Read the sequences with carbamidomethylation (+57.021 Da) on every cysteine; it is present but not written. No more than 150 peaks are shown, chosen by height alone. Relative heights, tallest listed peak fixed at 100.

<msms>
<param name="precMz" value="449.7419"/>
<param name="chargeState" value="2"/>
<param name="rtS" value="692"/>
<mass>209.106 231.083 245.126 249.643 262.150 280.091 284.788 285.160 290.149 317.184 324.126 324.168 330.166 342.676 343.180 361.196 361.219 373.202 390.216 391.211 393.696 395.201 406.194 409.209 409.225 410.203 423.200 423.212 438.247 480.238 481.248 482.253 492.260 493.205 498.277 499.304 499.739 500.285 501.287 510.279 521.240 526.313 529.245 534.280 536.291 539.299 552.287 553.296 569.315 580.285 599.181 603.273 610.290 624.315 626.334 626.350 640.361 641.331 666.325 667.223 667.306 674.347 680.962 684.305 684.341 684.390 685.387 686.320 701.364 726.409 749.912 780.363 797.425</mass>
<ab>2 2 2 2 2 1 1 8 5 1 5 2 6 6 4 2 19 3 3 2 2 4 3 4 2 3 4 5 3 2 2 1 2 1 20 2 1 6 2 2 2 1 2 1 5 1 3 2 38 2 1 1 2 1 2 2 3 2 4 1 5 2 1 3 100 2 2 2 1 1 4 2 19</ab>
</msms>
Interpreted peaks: 262.150 (y2), 361.219 (y3), 498.277 (y4), 249.643 (y4++), 569.315 (y5), 285.160 (y5++), 684.341 (y6), 342.676 (y6++), 797.425 (y7), 330.166 (b3), 245.126 (y2-NH3), 481.248 (y4-NH3), 552.287 (y5-NH3), 666.325 (y6-H2O), 324.168 (HVS internal), 395.201 (AHVS internal), 423.200 (DAHV internal), 343.180 (y6++ isotope), 482.253 (y4-NH3 isotope)
Proposed sequence: TLDAHVSR (near certain, 99%)
Mods: none
Chemical formula: C37H63N13O13
Theoretical neutral mass: 897.4668 Da
Error: +2.7 ppm
Bonds covered: 6 of 7
Source protein: Two-component response regulator (CCNA_03434, A0A0H3CD95)
Position in protein: 226-233
Protein's organism: Caulobacter vibrioides

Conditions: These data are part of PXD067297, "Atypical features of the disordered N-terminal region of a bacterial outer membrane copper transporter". Source organism: Caulobacter vibrioides NA1000. The protein sample was treated with trypsin for digestion. Instrument | timsTOF Pro.